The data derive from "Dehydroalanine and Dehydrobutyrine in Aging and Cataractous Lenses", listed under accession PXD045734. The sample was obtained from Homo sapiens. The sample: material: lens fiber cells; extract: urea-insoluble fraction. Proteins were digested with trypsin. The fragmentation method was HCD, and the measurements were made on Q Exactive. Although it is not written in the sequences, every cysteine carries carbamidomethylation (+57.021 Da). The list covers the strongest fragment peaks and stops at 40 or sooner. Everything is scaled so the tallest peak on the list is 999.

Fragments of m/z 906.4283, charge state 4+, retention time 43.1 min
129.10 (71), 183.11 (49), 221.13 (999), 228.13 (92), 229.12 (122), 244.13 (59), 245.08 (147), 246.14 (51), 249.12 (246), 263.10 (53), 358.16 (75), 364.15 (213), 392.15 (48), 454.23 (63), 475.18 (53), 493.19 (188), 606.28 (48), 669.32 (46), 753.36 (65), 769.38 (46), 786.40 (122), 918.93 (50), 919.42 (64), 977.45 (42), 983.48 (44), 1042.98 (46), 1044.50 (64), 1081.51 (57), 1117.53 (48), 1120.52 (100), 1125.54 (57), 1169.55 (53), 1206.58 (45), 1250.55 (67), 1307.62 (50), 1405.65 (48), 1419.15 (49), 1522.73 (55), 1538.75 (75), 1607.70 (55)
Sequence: TFDEIASGFRQ[+0.9840]GGASQSDKTPEELFHPLGADSQV (0.25) / TFDEIASGFRQGGASQ[+0.9840]SDKTPEELFHPLGADSQV (0.25)
These differ only in where the modification sits.
Neutral mass: 3621.684 Da
Ion assignments under the best match: {"a2": 221.13, "y2-H2O": 228.13, "y2-NH3": 229.12, "int(DK)": 244.13, "int(DE)": 245.08, "y2": 246.14, "b2": 249.12, "int(FD)": 263.10, "int(DEI)": 358.16, "b3": 364.15, "int(FDE)": 392.15, "int(PLGAD)": 454.23, "b4-H2O": 475.18, "b4": 493.19, "b5": 606.28, "int(PEELFH)": 753.36, "y8-NH3": 769.38, "y8": 786.40, "b20++": 1042.98, "y32+++": 1125.54, "b26++": 1419.15, "y14": 1538.75}